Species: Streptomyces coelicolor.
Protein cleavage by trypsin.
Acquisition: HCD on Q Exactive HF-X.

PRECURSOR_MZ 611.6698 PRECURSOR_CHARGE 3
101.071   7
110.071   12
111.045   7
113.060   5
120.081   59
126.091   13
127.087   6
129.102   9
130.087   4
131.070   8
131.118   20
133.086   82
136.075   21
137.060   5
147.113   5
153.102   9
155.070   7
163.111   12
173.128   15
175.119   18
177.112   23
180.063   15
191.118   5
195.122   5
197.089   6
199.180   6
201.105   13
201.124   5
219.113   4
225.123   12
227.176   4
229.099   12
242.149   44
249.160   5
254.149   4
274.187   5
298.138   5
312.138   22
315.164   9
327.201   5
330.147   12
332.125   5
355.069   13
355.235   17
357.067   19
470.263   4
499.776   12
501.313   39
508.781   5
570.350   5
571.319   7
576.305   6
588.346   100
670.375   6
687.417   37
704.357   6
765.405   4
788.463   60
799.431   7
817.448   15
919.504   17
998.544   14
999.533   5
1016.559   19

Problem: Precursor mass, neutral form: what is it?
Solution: Result 1831.988 Da; calc: (m/z − 1.00728) × 3.

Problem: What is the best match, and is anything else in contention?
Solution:
1. LQLLDSFPMTVSGK[Acetyl]VR [secure]

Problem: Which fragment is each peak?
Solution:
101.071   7 Q immonium
110.071   12 ?
111.045   7 ?
113.060   5 ?
120.081   59 F immonium
126.091   13 K(ac)-17 immonium
127.087   6 ?
129.102   9 ?
130.087   4 ?
131.070   8 ?
131.118   20 ?
133.086   82 ?
136.075   21 ?
137.060   5 ?
147.113   5 ?
153.102   9 ?
155.070   7 ?
163.111   12 ?
173.128   15 internal-TV-28
175.119   18 y1
177.112   23 ?
180.063   15 ?
191.118   5 ?
195.122   5 ?
197.089   6 ?
199.180   6 internal-LL-28
201.105   13 internal-PM-28
201.124   5 internal-TV
219.113   4 ?
225.123   12 b2-17
227.176   4 internal-LL
229.099   12 internal-PM
242.149   44 b2
249.160   5 ?
254.149   4 ?
274.187   5 y2
298.138   5 ?
312.138   22 internal-PMT-18
315.164   9 internal-SGK[Acetyl]
327.201   5 internal-GK[Acetyl]V
330.147   12 internal-PMT
332.125   5 ?
355.069   13 ?
355.235   17 b3
357.067   19 ?
470.263   4 internal-QLLD
499.776   12 y9-18^2
501.313   39 y4
508.781   5 y9^2
570.350   5 ?
571.319   7 y5-17
576.305   6 ?
588.346   100 y5
670.375   6 b6
687.417   37 y6
704.357   6 ?
765.405   4 ?
788.463   60 y7
799.431   7 b7-18
817.448   15 b7
919.504   17 y8
998.544   14 y9-18
999.533   5 y9-17
1016.559   19 y9